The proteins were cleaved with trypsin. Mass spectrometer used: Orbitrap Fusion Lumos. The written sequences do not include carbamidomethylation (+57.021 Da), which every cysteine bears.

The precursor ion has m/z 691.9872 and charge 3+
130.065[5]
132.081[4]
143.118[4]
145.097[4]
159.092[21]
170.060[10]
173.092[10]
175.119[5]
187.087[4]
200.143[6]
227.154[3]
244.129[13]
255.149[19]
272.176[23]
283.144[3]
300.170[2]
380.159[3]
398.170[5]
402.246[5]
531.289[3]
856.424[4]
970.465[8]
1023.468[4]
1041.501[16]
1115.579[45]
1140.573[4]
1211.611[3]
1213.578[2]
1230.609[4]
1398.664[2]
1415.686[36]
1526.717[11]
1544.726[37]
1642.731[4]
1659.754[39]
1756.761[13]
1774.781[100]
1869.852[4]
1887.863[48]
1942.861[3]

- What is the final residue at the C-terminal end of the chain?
  It is arginine (R).

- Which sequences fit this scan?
  WLDDEGQDGLREEEVQR
Confidence in the match: 99%

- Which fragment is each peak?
  y1 175.119
y3 402.246
y4 531.289
y9 1115.579
y10 1230.609
y12 1415.686
y13 1544.726
y14 1659.754
y15 1774.781
y16 1887.863
b2 300.170
y10-NH3 1213.578
y12-NH3 1398.664
y13-H2O 1526.717
y14-NH3 1642.731
y15-H2O 1756.761
y16-H2O 1869.852
a2 272.176
imm(W) 159.092